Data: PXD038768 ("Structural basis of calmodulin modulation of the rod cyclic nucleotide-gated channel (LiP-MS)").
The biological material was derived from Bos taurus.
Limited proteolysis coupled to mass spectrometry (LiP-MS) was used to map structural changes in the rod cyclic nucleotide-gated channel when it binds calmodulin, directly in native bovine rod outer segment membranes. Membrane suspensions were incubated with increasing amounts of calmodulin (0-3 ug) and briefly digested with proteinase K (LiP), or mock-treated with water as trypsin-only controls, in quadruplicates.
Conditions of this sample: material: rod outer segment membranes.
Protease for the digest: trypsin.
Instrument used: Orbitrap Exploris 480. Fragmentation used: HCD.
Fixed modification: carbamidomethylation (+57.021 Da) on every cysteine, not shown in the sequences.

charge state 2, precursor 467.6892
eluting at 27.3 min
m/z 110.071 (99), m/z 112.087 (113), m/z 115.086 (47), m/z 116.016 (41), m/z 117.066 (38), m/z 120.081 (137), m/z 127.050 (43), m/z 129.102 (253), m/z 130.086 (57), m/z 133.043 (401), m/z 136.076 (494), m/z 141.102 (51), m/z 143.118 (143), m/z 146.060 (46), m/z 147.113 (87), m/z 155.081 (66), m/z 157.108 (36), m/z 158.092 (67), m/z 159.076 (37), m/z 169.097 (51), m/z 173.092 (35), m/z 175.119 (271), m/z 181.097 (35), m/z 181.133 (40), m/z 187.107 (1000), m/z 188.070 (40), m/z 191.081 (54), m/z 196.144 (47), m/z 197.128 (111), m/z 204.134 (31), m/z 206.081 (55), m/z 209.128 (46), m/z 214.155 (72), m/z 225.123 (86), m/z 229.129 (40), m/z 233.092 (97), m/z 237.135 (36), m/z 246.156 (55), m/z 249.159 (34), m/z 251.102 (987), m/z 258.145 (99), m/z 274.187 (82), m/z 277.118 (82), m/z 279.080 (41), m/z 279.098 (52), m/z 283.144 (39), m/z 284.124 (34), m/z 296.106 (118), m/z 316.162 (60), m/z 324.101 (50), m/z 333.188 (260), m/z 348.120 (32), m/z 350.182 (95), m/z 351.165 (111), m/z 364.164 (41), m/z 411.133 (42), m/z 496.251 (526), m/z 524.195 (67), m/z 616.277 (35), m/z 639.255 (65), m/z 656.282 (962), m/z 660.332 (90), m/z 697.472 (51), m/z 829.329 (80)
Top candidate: DYCYSAR - confident, 98%
Molecular formula: C39H55N11O14S; Share of listed intensity explained: 54%; Bonds covered: 5 of 6; Taxon: Bos taurus; Neutral mass: 933.364 Da
Matched peaks:
m/z 110.071 (99) <?>, m/z 112.087 (113) <Imm-R-NH3>, m/z 115.086 (47) <?>, m/z 116.016 (41) <?>, m/z 117.066 (38) <?>, m/z 120.081 (137) <?>, m/z 127.050 (43) <?>, m/z 129.102 (253) <?>, m/z 130.086 (57) <?>, m/z 133.043 (401) <Imm-C(cam)>, m/z 136.076 (494) <Imm-Y>, m/z 141.102 (51) <?>, m/z 143.118 (143) <?>, m/z 146.060 (46) <?>, m/z 147.113 (87) <?>, m/z 155.081 (66) <?>, m/z 157.108 (36) <y1-H2O>, m/z 158.092 (67) <y1-NH3>, m/z 159.076 (37) <internal SA>, m/z 169.097 (51) <?>, m/z 173.092 (35) <?>, m/z 175.119 (271) <y1>, m/z 181.097 (35) <?>, m/z 181.133 (40) <?>, m/z 187.107 (1000) <?>, m/z 188.070 (40) <?>, m/z 191.081 (54) <?>, m/z 196.144 (47) <?>, m/z 197.128 (111) <?>, m/z 204.134 (31) <?>, m/z 206.081 (55) <?>, m/z 209.128 (46) <?>, m/z 214.155 (72) <?>, m/z 225.123 (86) <?>, m/z 229.129 (40) <y2-NH3>, m/z 233.092 (97) <?>, m/z 237.135 (36) <?>, m/z 246.156 (55) <y2>, m/z 249.159 (34) <?>, m/z 251.102 (987) <a2>, m/z 258.145 (99) <?>, m/z 274.187 (82) <?>, m/z 277.118 (82) <?>, m/z 279.080 (41) <?>, m/z 279.098 (52) <b2>, m/z 283.144 (39) <?>, m/z 284.124 (34) <?>, m/z 296.106 (118) <internal YC-CO>, m/z 316.162 (60) <y3-NH3>, m/z 324.101 (50) <internal YC>, m/z 333.188 (260) <y3>, m/z 348.120 (32) <?>, m/z 350.182 (95) <?>, m/z 351.165 (111) <?>, m/z 364.164 (41) <?>, m/z 411.133 (42) <a3>, m/z 496.251 (526) <y4>, m/z 524.195 (67) <?>, m/z 616.277 (35) <?>, m/z 639.255 (65) <y5-NH3>, m/z 656.282 (962) <y5>, m/z 660.332 (90) <?>, m/z 697.472 (51) <?>, m/z 829.329 (80) <?>